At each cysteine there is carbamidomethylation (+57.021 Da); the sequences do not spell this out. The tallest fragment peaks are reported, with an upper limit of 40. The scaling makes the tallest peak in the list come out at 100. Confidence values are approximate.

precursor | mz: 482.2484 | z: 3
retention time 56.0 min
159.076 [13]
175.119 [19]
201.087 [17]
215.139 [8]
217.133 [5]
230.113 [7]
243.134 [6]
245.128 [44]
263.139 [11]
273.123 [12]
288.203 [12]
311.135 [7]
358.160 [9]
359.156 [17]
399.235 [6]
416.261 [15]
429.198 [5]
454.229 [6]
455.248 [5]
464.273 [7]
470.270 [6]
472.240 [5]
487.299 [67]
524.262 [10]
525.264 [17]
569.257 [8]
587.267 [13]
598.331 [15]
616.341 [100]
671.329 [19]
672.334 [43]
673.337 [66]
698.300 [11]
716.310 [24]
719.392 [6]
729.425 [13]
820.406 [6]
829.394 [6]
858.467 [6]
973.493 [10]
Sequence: SAAELDELEAQIR (confidence 99%)
Formula: C60H101N17O24; Precursor error: +2.0 ppm; Share of listed intensity explained: 62%; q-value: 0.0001; Protein: Splicing factor Cactin (TGME49_244380, S8GPP8); Protein positions: 318-330; Neutral mass: 1443.723 Da; Order not fixed by the main ion series: S1-A2
Matched peaks:
y1 175.119
y2 288.203
y3 416.261
y4 487.299
y5 616.341
y6 729.425
y7 858.467
y8 973.493
b2 159.076
b3 230.113
b4 359.156
b5 472.240
b6 587.267
b7 716.310
b8 829.394
y3-NH3 399.235
y4-NH3 470.270
y5-H2O 598.331
b5-H2O 454.229
b6-H2O 569.257
b7-H2O 698.300
int. AE 201.087
int. EL-CO 215.139
int. EL 243.134
int. ELD 358.160
int. AELD 429.198

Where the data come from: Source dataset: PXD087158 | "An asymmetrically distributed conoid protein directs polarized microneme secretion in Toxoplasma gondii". The biological material was derived from Toxoplasma gondii ME49. Proteins were subjected to digestion with trypsin.